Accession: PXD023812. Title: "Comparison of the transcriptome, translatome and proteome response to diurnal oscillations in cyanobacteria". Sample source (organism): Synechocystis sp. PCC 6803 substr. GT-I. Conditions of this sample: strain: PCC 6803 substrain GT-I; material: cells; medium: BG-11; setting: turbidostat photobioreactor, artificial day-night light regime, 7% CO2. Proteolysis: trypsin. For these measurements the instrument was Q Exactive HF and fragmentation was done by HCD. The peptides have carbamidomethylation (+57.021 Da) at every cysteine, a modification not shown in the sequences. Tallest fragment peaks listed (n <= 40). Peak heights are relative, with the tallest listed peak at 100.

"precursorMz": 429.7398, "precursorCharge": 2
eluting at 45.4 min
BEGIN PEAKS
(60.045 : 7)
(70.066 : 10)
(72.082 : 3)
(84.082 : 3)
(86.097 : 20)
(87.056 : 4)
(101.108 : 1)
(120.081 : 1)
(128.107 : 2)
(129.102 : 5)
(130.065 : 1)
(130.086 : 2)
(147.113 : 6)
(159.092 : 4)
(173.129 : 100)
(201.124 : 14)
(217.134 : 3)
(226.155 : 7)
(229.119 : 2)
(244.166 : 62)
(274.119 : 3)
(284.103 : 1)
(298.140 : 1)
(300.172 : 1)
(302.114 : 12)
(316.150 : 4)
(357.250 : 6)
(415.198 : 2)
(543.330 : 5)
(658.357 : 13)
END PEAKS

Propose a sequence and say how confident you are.
SLDWLPK 99%

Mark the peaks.
ion	m/z
a1	60.045
P immonium	70.066
K-NH3 immonium	84.082
L/I immonium	86.097
K immonium	101.108
y1-H2O	129.102
y1-NH3	130.086
y1	147.113
W immonium	159.092
a2	173.129
b2	201.124
y2-H2O	226.155
int. LD	229.119
y2	244.166
int. DW-CO	274.119
b3-H2O	298.140
int. WL	300.172
int. DW	302.114
b3	316.150
y3	357.250
int. LDW	415.198
y4	543.330
y5	658.357

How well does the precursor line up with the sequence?
The m/z should be 429.7396 in theory, so the error is +0.4 ppm.

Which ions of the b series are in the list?
b2 and b3.

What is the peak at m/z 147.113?
m/z 147.113 represents y1, namely the last residue (K), charge 1+.

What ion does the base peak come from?
Peak m/z 173.129 -> a2: the first 2 residues (SL), charge 1+, minus CO.